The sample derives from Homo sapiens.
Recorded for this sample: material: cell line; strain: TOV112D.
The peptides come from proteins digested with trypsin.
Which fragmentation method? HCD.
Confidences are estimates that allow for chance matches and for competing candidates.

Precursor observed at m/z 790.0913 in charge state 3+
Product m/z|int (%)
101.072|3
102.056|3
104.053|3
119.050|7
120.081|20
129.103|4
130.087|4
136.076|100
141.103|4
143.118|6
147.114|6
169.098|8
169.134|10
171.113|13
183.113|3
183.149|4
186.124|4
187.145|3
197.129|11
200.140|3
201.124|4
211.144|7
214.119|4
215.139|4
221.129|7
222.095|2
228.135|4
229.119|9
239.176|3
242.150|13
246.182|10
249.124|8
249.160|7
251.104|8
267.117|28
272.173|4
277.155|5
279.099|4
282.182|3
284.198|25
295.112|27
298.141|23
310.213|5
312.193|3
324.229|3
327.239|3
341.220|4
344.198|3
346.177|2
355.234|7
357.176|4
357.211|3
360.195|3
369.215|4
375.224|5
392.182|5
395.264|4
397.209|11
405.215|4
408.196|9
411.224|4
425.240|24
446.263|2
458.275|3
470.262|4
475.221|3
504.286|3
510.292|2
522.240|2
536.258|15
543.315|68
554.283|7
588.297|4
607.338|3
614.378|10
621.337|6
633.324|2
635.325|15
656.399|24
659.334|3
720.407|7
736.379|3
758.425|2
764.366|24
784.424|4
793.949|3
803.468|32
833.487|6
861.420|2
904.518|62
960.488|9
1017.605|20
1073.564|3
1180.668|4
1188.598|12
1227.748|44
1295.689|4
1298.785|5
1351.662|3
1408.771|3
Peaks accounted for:
| m/z | ion |
|---|---|
| 147.114 | y1+ +K |
| 246.182 | y2+ +V |
| 375.224 | y3+ +E |
| 446.263 | y4+ +A |
| 543.315 | y5+ +P |
| 656.399 | y6+ +L |
| 803.468 | y7+ +F |
| 904.518 | y8+ +T |
| 1017.605 | y9+ +L |
| 1180.668 | y10+ +Y |
| 1295.689 | y11+ +D |
| 1408.771 | y12+ +L |
| 295.112 | b2+ +MY |
| 408.196 | b3+ +I |
| 536.258 | b4+ +Q |
| 635.325 | b5+ +V |
| 764.366 | b6+ +E |
| 861.420 | b7+ +P |
| 960.488 | b8+ +V |
| 1073.564 | b9+ +L |
| 1188.598 | b10+ +D |
| 1351.662 | b11+ +Y |
| 129.103 | y1-H2O+ |
| 130.087 | y1-NH3+ |
| 357.211 | y3-H2O+ |
| 793.949 | y14-H2O++ |
| 267.117 | a2+ |
| 141.103 | internal PA-CO |
| 169.098 | internal PA |
| 169.134 | internal PV-CO |
| 183.149 | internal LP-CO |
| 187.145 | internal LT-CO |
| 197.129 | internal PV |
| 200.140 | internal QV-CO |
| 201.124 | internal VE-CO |
| 211.144 | internal LP |
| 215.139 | internal LT |
| 221.129 | internal TF-CO |
| 228.135 | internal QV |
| 229.119 | internal VE |
| 242.150 | internal IQ |
| 249.124 | internal TF |
| 249.160 | internal YI-CO |
| 251.104 | internal DY-CO |
| 277.155 | internal YI |
| 279.099 | internal DY |
| 282.182 | internal LPA |
| 298.141 | internal PAE |
| 310.213 | internal PVL |
| 341.220 | internal IQV |
| 357.176 | internal QVE |
| 392.182 | internal LDY |
| 397.209 | internal PAEV |
| 405.215 | internal YIQ |
| 411.224 | internal LPAE |
| 425.240 | internal VEPV |
| 470.262 | internal IQVE |
| 504.286 | internal YIQV |
| 101.072 | immonium Q |
| 102.056 | immonium E |
| 104.053 | immonium M |
| 120.081 | immonium F |
| 136.076 | immonium Y |
First choice: MYIQVEPVLDYLTFLPAEVK (0.99)
Modified residues: none
Elemental formula: C113H174N22O31S
Calculated monoisotopic mass: 2367.2436 Da
Mass error: +3.6 ppm
Backbone bonds with an ion: 18 of 19
Species: Homo sapiens